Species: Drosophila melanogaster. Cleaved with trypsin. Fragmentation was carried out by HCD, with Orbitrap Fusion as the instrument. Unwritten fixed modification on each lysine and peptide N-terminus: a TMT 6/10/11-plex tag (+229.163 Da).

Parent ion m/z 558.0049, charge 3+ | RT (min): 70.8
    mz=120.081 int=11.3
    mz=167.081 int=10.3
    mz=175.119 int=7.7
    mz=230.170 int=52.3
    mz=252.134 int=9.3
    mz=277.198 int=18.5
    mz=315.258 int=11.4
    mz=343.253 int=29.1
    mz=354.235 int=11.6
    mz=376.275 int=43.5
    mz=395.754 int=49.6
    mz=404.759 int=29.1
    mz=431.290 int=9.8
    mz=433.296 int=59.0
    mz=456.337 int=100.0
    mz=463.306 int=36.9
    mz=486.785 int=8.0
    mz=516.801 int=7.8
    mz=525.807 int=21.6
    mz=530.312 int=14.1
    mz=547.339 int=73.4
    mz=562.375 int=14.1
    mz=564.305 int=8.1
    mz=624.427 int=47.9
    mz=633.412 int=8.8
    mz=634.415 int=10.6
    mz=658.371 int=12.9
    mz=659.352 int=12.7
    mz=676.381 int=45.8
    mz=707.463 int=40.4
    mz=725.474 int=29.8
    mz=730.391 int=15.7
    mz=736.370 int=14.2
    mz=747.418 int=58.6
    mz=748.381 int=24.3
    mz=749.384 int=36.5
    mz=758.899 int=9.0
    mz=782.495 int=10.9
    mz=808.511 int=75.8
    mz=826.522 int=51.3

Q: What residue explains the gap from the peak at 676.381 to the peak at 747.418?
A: The spacing of 71.037 matches alanine (A), whose residue mass is 71.037.

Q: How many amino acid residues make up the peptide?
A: Peptide length = 12 residues.

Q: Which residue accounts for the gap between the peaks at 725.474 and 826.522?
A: That is a gap of 101.048, so it matches threonine (T) (residue mass 101.048).

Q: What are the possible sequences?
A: ILPATTVAENGK (secure)

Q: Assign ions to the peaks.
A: b2 = 456.337; b6-H2O = 808.511; y3 = 547.339; y2 = 433.296; y5 = 747.418; whole tag = 230.170; b6 = 826.522; b4 = 624.427; y4 = 676.381; y1 = 376.275; b5-H2O = 707.463; b5 = 725.474; b1 = 343.253; y5-NH3 = 730.391; y3-NH3 = 530.312; y4-H2O = 658.371; y4-NH3 = 659.352; a1 = 315.258

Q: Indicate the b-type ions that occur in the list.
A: b1, b2, b4, b5 and b6.